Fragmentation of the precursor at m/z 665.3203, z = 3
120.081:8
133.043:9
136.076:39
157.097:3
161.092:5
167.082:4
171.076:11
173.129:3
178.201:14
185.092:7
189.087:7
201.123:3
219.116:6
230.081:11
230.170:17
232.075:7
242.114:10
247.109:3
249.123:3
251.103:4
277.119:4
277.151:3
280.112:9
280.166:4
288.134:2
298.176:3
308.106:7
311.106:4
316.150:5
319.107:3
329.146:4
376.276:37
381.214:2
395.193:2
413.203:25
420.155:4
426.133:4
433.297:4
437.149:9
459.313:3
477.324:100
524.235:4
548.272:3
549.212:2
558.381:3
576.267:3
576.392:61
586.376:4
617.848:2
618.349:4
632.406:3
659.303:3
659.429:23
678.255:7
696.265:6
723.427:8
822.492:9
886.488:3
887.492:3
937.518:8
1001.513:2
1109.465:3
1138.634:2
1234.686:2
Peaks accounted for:
* 376.28 = y1 +K(tmt)
* 477.32 = y2 +T
* 576.39 = y3 +V
* 723.43 = y4 +M(ox)
* 886.49 = y5 +Y
* 1001.51 = y6 +D
* 189.09 = b2 +TS
* 420.16 = b4 +AC(cam)
* 696.27 = b6 +FE
* 459.31 = y2-H2O
* 558.38 = y3-H2O
* 659.43 = y4-CH4SO
* 822.49 = y5-CH4SO
* 937.52 = y6-CH4SO
* 1234.69 = y9-CH4SO
* 171.08 = b2-H2O
* 242.11 = b3-H2O
* 549.21 = b5-H2O
* 678.26 = b6-H2O
* 161.09 = a2
* 157.10 = internal PS-CO
* 167.08 = internal PS-H2O
* 173.13 = internal SL-CO
* 185.09 = internal PS
* 201.12 = internal SL
* 232.08 = internal AC(cam)
* 249.12 = internal FE-CO
* 277.12 = internal FE
* 280.11 = internal C(cam)F-CO
* 280.17 = internal PSL-H2O
* 298.18 = internal PSL
* 308.11 = internal C(cam)F
* 311.11 = internal YM(ox)
* 316.15 = internal SLD
* 319.11 = internal SAC(cam)
* 413.20 = internal PSLD
* 426.13 = internal DYM(ox)
* 437.15 = internal C(cam)FE
* 576.27 = internal PSLDY
* 120.08 = immonium F
* 133.04 = immonium C(cam)
* 136.08 = immonium Y
* 230.17 = tag ion
* 887.49 = y5 13C
Possible peptides: {"TSAC(cam)FEPSLDYM(ox)VTK(tmt)": 0.99}
Mods: carbamidomethylation on C4, oxidation on M12 and a TMT 6/10/11-plex tag on K15; Theoretical neutral mass: 1992.9376 Da; Stretches of unproven order: T1-S2, A3-C4, F5-E6, P7-L9

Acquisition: Sample organism: Mus musculus. The sample: run type: fraction series; material: liver; genotype: Hlcs floxed; time: 24 h fasted; tmt mix: eGFP-injected control and iCre-injected Hlcs liver knockout; fraction: 18. The protease used was trypsin. Instrument used: Orbitrap Fusion Lumos. Fragmentation used: HCD.